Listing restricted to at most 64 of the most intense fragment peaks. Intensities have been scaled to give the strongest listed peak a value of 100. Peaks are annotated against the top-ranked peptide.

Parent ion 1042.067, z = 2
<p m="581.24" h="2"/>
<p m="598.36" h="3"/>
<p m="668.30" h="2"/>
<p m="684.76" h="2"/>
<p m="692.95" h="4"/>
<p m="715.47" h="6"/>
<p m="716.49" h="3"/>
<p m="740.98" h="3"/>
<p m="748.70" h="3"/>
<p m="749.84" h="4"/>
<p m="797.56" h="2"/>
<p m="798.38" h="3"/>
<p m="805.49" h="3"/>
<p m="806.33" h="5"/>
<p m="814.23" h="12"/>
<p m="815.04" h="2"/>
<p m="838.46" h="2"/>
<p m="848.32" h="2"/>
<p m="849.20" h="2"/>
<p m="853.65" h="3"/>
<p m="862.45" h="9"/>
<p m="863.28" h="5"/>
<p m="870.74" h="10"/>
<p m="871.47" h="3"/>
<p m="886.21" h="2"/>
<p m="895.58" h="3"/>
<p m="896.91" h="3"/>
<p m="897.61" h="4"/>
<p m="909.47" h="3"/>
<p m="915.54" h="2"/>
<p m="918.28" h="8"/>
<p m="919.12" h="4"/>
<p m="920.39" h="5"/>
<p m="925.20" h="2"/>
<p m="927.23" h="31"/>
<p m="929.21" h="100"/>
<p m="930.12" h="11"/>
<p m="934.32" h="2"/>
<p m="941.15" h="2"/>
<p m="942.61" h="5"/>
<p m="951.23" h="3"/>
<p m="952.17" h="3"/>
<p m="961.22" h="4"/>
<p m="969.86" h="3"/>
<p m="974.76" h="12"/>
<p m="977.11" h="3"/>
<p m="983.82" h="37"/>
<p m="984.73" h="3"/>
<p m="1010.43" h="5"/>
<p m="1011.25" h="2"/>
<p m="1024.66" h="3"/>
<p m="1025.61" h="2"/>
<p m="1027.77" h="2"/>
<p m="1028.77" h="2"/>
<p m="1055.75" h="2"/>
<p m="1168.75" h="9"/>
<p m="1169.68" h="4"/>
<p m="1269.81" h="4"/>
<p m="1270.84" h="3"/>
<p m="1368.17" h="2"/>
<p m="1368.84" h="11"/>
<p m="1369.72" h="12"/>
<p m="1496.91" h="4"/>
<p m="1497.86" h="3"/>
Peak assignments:
| m/z | ion |
|---|---|
| 715.47 | y6 |
| 915.54 | y8 +TV |
| 929.21 | y17^2+ |
| 1055.75 | b10 |
| 1168.75 | b11 +I |
| 1269.81 | b12 +T |
| 1368.84 | b13 +V |
| 1496.91 | b14 +Q |
| 862.45 | b16^2+ +NL |
| 927.23 | b17^2+ +E |
| 983.82 | b18^2+ +I |
| 797.56 | y7-17 |
| 897.61 | y8-18 |
| 909.47 | b9-18 |
| 974.76 | b18-18^2+ |
| 716.49 | y6 isotope |
| 1169.68 | b11 isotope |
| 1270.84 | b12 isotope |
| 1369.72 | b13 isotope |
| 1497.86 | b14 isotope |
Likeliest peptide: LLPGRM[+15.9949]GGEQITVQNLEIV (good) / LLP[+15.9949]GRMGGEQITVQNLEIV (speculative)
The fragments leave the site open.
Modified residues: oxidation on M6
Chemical formula: C90H155N25O29S
Calculated monoisotopic mass: 2082.1143 Da
Matched intensity: 62%
Backbone bonds with an ion: 9 of 18
Cleavage: one end was not made by the enzyme
Order not fixed by the main ion series: P3-Q10, N15-L16

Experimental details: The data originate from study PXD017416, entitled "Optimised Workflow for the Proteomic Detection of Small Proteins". Proteolysis was carried out with trypsin. Peptide fragmentation: CID. The fragment scans are low resolution (about ±0.5 m/z).